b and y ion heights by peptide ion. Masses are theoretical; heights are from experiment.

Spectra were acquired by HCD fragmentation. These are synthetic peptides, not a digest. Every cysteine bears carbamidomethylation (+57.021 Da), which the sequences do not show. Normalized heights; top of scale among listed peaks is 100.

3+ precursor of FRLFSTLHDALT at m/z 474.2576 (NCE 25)
MZ:120.0655 | relInt:32 | ion:y1
MZ:233.1496 | relInt:1 | ion:y2
MZ:304.1768 | relInt:1 | ion:b2
MZ:326.1843 | relInt:1 | ion:b5++
MZ:376.7081 | relInt:1 | ion:b6++
MZ:417.2609 | relInt:1 | ion:b3
MZ:433.2502 | relInt:1 | ion:b7++
MZ:501.7796 | relInt:5 | ion:b8++
MZ:559.2931 | relInt:29 | ion:b9++
MZ:559.2980 | relInt:29 | ion:y10++
MZ:564.3293 | relInt:1 | ion:b4
MZ:594.8116 | relInt:100 | ion:b10++
MZ:637.3486 | relInt:13 | ion:y11++
MZ:651.3537 | relInt:35 | ion:b11++
MZ:651.3613 | relInt:35 | ion:b5
MZ:669.3566 | relInt:1 | ion:y6
MZ:752.4090 | relInt:2 | ion:b6
MZ:770.4043 | relInt:1 | ion:y7
MZ:865.4930 | relInt:3 | ion:b7
MZ:1002.5519 | relInt:1 | ion:b8
MZ:1188.6160 | relInt:1 | ion:b10

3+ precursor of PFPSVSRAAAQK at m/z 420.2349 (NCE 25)
MZ:147.1128 | relInt:2 | ion:y1
MZ:245.1284 | relInt:12 | ion:b2
MZ:275.1714 | relInt:1 | ion:y2
MZ:342.1812 | relInt:1 | ion:b3
MZ:346.2085 | relInt:1 | ion:y3
MZ:415.7458 | relInt:1 | ion:y8++
MZ:417.2456 | relInt:1 | ion:y4
MZ:459.2618 | relInt:3 | ion:y9++
MZ:488.2827 | relInt:1 | ion:y5
MZ:492.7667 | relInt:1 | ion:b10++
MZ:507.7882 | relInt:100 | ion:y10++
MZ:556.7960 | relInt:1 | ion:b11++
MZ:581.3224 | relInt:11 | ion:y11++
MZ:731.4158 | relInt:1 | ion:y7
MZ:771.4148 | relInt:1 | ion:b7
MZ:830.4843 | relInt:1 | ion:y8
MZ:917.5163 | relInt:1 | ion:y9

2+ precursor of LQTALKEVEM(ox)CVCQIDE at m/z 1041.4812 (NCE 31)
MZ:148.0604 | relInt:13 | ion:y1
MZ:242.1499 | relInt:100 | ion:b2
MZ:263.0874 | relInt:36 | ion:y2
MZ:343.1976 | relInt:28 | ion:b3
MZ:376.1714 | relInt:20 | ion:y3
MZ:414.2347 | relInt:31 | ion:b4
MZ:504.2300 | relInt:31 | ion:y4
MZ:527.3188 | relInt:37 | ion:b5
MZ:580.3050 | relInt:13 | ion:b10++
MZ:655.4138 | relInt:11 | ion:b6
MZ:660.3203 | relInt:45 | ion:b11++
MZ:709.8546 | relInt:28 | ion:b12++
MZ:763.3291 | relInt:8 | ion:y6
MZ:784.4564 | relInt:45 | ion:b7
MZ:789.8699 | relInt:33 | ion:b13++
MZ:853.8992 | relInt:26 | ion:b14++
MZ:883.5247 | relInt:88 | ion:b8
MZ:910.4412 | relInt:38 | ion:b15++
MZ:923.3597 | relInt:17 | ion:y7
MZ:1012.5673 | relInt:55 | ion:b9
MZ:1159.6028 | relInt:40 | ion:b10
MZ:1319.6334 | relInt:30 | ion:b11
MZ:1418.7018 | relInt:82 | ion:b12
MZ:1555.6437 | relInt:10 | ion:y12
MZ:1578.7324 | relInt:22 | ion:b13
MZ:1706.7910 | relInt:4 | ion:b14

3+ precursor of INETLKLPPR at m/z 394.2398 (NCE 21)
MZ:175.1190 | relInt:1 | ion:y1
MZ:185.1159 | relInt:3 | ion:y3++
MZ:228.1343 | relInt:3 | ion:b2
MZ:241.6579 | relInt:2 | ion:y4++
MZ:272.1717 | relInt:2 | ion:y2
MZ:305.7054 | relInt:1 | ion:y5++
MZ:350.2054 | relInt:1 | ion:b6++
MZ:357.1768 | relInt:1 | ion:b3
MZ:362.2474 | relInt:1 | ion:y6++
MZ:369.2245 | relInt:19 | ion:y3
MZ:406.7475 | relInt:1 | ion:b7++
MZ:412.7713 | relInt:4 | ion:y7++
MZ:455.2738 | relInt:1 | ion:b8++
MZ:458.2245 | relInt:2 | ion:b4
MZ:477.2926 | relInt:17 | ion:y8++
MZ:482.3085 | relInt:6 | ion:y4
MZ:534.3140 | relInt:100 | ion:y9++
MZ:571.3086 | relInt:1 | ion:b5
MZ:610.4035 | relInt:2 | ion:y5
MZ:699.4036 | relInt:3 | ion:b6
MZ:723.4875 | relInt:1 | ion:y6
MZ:812.4876 | relInt:1 | ion:b7
MZ:824.5353 | relInt:1 | ion:y7

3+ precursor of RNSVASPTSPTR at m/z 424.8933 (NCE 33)
MZ:175.1190 | relInt:23 | ion:y1
MZ:187.1133 | relInt:12 | ion:y3++
MZ:229.1295 | relInt:8 | ion:b4++
MZ:230.6293 | relInt:3 | ion:y4++
MZ:264.6481 | relInt:3 | ion:b5++
MZ:271.1513 | relInt:11 | ion:b2
MZ:276.1666 | relInt:6 | ion:y2
MZ:308.1641 | relInt:4 | ion:b6++
MZ:329.6796 | relInt:39 | ion:y6++
MZ:356.6905 | relInt:1 | ion:b7++
MZ:358.1833 | relInt:53 | ion:b3
MZ:373.2194 | relInt:58 | ion:y3
MZ:407.2143 | relInt:3 | ion:b8++
MZ:457.2518 | relInt:65 | ion:b4
MZ:458.2484 | relInt:13 | ion:y9++
MZ:460.2514 | relInt:92 | ion:y4
MZ:499.2567 | relInt:2 | ion:b10++
MZ:528.2889 | relInt:100 | ion:b5
MZ:561.2991 | relInt:84 | ion:y5
MZ:615.3209 | relInt:79 | ion:b6
MZ:658.3519 | relInt:71 | ion:y6
MZ:712.3737 | relInt:1 | ion:b7
MZ:745.3839 | relInt:12 | ion:y7
MZ:813.4213 | relInt:1 | ion:b8
MZ:816.4210 | relInt:7 | ion:y8

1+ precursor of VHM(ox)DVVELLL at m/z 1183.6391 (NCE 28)
MZ:237.1346 | relInt:8 | ion:b2
MZ:384.1700 | relInt:9 | ion:b3
MZ:499.1969 | relInt:23 | ion:b4
MZ:598.2654 | relInt:52 | ion:b5
MZ:697.3338 | relInt:48 | ion:b6
MZ:826.3763 | relInt:60 | ion:b7
MZ:939.4604 | relInt:100 | ion:b8
MZ:1052.5444 | relInt:82 | ion:b9

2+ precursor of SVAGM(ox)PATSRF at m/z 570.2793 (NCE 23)
MZ:166.0863 | relInt:1 | ion:y1
MZ:187.1077 | relInt:22 | ion:b2
MZ:258.1448 | relInt:10 | ion:b3
MZ:315.1663 | relInt:6 | ion:b4
MZ:322.1874 | relInt:1 | ion:y2
MZ:339.6821 | relInt:3 | ion:y6++
MZ:409.2194 | relInt:5 | ion:y3
MZ:413.1998 | relInt:7 | ion:y7++
MZ:441.7105 | relInt:4 | ion:y8++
MZ:462.2017 | relInt:23 | ion:b5
MZ:477.2291 | relInt:43 | ion:y9++
MZ:487.7398 | relInt:6 | ion:b10++
MZ:510.2671 | relInt:6 | ion:y4
MZ:526.7633 | relInt:2 | ion:y10++
MZ:559.2545 | relInt:1 | ion:b6
MZ:581.3042 | relInt:2 | ion:y5
MZ:630.2916 | relInt:2 | ion:b7
MZ:678.3569 | relInt:100 | ion:y6
MZ:731.3392 | relInt:1 | ion:b8
MZ:825.3923 | relInt:6 | ion:y7
MZ:882.4138 | relInt:17 | ion:y8
MZ:953.4509 | relInt:28 | ion:y9
MZ:974.4724 | relInt:1 | ion:b10